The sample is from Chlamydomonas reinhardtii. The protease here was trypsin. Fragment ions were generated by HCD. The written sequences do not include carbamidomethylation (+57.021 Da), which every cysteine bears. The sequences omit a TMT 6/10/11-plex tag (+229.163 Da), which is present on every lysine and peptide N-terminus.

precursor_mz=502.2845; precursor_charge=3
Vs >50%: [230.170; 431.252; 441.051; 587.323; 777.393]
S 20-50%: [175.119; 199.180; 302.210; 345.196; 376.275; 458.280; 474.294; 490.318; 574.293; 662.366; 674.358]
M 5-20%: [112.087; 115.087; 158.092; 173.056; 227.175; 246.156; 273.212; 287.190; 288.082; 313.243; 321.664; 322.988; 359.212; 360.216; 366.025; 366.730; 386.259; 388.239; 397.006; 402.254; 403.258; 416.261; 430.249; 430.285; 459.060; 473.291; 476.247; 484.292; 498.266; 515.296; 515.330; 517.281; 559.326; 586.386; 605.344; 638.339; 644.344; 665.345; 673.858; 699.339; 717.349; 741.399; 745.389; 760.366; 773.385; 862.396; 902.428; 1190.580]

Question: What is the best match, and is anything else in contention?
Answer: GVEEEEARK
Assignment confidence: 0.99
Close rivals: none

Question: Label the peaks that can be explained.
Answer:
431.252 y5 2+
230.170 intact tag
376.275 y1
302.210 y3 2+
644.344 b4
112.087 imm. R-NH3
773.385 b5
515.296 b3
386.259 b2
366.730 y4 2+
586.386 y3-NH3
902.428 b6
287.190 b1
745.389 a5

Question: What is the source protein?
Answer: PF6 protein (CHLRE_10g434400v5, Q9ATK5), residues 175 to 183.